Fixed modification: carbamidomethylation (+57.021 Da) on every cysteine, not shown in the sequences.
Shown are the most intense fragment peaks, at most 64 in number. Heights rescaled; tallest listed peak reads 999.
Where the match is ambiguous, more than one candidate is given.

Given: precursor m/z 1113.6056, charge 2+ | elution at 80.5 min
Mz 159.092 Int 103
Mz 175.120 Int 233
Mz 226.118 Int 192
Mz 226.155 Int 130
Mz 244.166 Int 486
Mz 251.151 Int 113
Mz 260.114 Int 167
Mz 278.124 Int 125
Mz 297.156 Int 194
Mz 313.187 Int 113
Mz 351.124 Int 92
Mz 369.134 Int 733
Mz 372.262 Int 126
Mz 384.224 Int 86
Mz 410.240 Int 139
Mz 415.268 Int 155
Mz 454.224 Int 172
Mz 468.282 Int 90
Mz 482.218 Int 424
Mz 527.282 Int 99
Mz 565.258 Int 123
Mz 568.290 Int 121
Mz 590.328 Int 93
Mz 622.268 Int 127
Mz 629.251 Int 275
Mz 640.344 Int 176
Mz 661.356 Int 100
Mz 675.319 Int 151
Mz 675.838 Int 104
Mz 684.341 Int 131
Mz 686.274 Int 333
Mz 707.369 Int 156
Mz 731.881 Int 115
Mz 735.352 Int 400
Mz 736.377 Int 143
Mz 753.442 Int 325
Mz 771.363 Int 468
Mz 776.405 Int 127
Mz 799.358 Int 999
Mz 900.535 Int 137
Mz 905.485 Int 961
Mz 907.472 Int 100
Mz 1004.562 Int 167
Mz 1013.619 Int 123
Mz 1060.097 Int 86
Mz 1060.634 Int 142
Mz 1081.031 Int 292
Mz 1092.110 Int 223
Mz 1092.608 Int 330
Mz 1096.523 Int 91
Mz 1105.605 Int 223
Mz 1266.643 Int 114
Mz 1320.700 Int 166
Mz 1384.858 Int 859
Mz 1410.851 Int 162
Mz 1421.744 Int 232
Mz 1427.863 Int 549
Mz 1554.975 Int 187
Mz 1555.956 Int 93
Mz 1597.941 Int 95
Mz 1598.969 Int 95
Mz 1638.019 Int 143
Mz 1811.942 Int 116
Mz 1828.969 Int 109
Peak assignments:
  244.166 y2
  415.268 y3
  1427.863 y13
  369.134 b3
  482.218 b4
  629.251 b5
  686.274 b6
  799.358 b7
  1096.523 b10
  1266.643 b12
  684.341 b13^2+
  776.405 b15^2+
  1811.942 b17
  226.155 y2-H2O
  1410.851 y13-NH3
  351.124 b3-H2O
  565.258 b5-CH4SO
  731.881 b14-H2O^2+
  454.224 a4
  771.363 a7
  468.282 PVTAV internal
Sequence: ACHLM(+15.99)GLPVTAVTLAFLK(+43.01)PK
Assignment confidence: 90%
Mods: oxidation on M5 and carbamylation on K18 | Molecular formula: C101H168N26O26S2 | Intensity explained: 41% | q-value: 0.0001 | From protein: Myosin motor domain-containing protein (DPMN_026642, A0A9D4RDQ0) | Protein's organism: Dreissena polymorpha | Observed mass: 2225.197 Da

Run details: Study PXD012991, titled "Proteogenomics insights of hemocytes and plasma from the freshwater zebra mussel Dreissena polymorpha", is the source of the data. Sample species: Dreissena polymorpha. The peptides come from proteins digested with trypsin. The experiment used Q Exactive as its mass spectrometer.